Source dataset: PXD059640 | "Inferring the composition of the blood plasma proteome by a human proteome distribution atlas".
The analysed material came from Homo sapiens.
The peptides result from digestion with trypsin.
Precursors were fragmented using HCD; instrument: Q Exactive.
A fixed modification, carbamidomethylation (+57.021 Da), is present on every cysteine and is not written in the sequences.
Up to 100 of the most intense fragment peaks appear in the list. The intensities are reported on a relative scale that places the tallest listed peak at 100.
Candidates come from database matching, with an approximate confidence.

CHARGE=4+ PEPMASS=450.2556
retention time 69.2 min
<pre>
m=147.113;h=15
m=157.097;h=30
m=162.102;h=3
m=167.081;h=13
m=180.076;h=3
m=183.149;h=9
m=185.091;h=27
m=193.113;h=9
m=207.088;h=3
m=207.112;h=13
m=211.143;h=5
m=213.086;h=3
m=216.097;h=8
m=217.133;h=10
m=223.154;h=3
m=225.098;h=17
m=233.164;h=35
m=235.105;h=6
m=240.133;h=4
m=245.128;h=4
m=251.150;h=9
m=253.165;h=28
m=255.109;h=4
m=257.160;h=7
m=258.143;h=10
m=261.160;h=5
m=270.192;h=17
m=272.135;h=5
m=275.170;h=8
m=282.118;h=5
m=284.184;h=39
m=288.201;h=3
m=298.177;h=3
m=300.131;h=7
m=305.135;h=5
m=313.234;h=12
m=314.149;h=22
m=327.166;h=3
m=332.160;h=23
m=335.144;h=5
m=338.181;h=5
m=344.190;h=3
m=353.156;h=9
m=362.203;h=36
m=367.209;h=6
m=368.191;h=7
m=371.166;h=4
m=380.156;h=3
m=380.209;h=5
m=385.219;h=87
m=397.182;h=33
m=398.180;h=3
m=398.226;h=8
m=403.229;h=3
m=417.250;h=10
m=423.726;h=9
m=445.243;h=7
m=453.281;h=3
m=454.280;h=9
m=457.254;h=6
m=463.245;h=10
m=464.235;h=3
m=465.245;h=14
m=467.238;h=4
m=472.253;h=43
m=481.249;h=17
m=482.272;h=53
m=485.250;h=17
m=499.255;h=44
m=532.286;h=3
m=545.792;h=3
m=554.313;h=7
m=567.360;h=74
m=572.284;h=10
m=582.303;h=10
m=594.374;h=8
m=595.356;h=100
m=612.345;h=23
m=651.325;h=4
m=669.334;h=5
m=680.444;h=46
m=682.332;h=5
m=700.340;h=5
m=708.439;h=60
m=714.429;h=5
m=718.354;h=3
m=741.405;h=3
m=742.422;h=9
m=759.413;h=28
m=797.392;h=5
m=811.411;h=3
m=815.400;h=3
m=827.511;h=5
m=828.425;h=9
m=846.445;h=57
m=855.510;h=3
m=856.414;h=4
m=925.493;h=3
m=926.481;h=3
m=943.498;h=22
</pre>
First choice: RDPIIILQDRMVNSK (prob. 0.85)
Calculated mass: 1796.9931 Da; Error: +0.1 ppm; Share of listed intensity explained: 27%; Bond coverage: 5 of 14; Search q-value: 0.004; Source protein: Pyruvate dehydrogenase E1 component subunit alpha, testis-specific form, mitochondrial (PDHA2, P29803); Protein positions: 312-326; Protein's organism: Homo sapiens; Order not shown by the fragments: R1-D2, P3-I4, L7-S14
Identified fragments:
147.11	y1
255.11	b2-NH3
272.14	b2
454.28	a4
465.25	b4-NH3
482.27	b4
545.79	y9^2
567.36	a5
595.36	b5
680.44	a6
708.44	b6